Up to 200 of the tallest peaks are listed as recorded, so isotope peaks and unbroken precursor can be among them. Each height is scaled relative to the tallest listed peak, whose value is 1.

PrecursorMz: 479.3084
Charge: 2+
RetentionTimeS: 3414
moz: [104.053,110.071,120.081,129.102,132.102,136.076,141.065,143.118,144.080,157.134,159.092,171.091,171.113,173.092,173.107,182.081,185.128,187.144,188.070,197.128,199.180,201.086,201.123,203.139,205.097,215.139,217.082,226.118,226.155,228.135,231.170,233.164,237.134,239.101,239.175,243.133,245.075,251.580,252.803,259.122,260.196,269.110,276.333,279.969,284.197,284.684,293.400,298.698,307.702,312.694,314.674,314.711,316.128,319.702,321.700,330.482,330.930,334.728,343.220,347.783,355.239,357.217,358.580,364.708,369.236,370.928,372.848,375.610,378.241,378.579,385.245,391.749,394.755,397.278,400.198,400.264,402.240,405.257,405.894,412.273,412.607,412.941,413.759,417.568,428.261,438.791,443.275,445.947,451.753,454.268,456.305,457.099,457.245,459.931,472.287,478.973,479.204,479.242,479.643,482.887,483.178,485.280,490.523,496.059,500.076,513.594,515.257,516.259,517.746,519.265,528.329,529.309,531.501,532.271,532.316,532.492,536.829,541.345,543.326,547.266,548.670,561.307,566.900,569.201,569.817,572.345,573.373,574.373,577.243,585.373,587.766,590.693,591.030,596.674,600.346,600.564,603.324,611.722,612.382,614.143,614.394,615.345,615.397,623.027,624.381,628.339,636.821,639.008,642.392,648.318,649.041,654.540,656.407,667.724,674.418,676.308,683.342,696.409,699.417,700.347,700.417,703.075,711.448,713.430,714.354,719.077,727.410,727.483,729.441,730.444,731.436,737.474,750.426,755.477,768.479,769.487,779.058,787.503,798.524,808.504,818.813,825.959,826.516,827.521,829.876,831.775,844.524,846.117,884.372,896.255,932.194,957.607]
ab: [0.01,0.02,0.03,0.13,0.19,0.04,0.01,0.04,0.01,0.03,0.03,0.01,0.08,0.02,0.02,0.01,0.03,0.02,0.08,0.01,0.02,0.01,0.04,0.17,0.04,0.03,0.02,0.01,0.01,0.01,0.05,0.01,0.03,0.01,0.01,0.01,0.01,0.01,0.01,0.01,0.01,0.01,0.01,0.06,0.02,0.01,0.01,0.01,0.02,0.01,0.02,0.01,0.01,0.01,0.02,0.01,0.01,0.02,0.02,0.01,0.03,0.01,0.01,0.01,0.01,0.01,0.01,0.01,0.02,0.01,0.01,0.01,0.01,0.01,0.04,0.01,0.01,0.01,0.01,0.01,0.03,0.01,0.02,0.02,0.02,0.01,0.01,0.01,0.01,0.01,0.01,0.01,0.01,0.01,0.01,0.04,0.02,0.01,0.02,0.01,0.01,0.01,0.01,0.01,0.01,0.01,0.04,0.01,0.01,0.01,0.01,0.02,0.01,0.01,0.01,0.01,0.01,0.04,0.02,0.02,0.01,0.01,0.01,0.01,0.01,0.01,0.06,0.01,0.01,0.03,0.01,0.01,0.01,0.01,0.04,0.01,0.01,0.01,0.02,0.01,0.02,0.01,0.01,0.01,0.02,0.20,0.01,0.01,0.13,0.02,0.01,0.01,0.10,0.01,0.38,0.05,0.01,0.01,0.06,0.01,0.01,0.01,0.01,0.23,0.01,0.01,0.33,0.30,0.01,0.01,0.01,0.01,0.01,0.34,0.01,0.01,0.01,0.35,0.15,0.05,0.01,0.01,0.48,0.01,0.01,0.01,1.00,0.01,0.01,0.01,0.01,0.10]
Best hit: LGLTRTLAL
Conf.: confident
Modified residues: none
Formula: C43H80N12O12
Taxon: Homo sapiens
Observed mass: 956.602 Da
Order taken from the database: none
Matched peaks: 132.102 is y1 | 203.139 is y2 | 573.373 is y5 | 674.418 is y6 | 787.503 is y7 | 844.524 is y8 | 171.113 is b2 | 284.197 is b3 | 385.245 is b4 | 541.345 is b5 | 642.392 is b6 | 321.700 is b6²⁺ | 755.477 is b7 | 378.241 is b7²⁺ | 826.516 is b8 | 413.759 is b8²⁺ | 185.128 is y2-H2O | 656.407 is y6-H2O | 624.381 is b6-H2O | 312.694 is b6-H2O²⁺ | 369.236 is b7-H2O²⁺ | 808.504 is b8-H2O | 143.118 is a2 | 614.394 is a6 | 727.483 is a7 | 798.524 is a8 | 957.607 is parent | 187.144 is LT-CO internal | 197.128 is LT-H2O internal | 215.139 is LT internal | 428.261 is GLTR internal | 472.287 is LTRT internal | 574.373 is y5 13C | 615.397 is a6 13C | 827.521 is b8 13C

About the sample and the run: The sample is from Homo sapiens. Sample details: strain: C8166; material: T cell line cells; treatment: uninfected; extract: HLA class I-bound peptides (W6/32 immunoprecipitation). The peptides were not produced by a protease digestion step. Spectrometer: Orbitrap Fusion Lumos.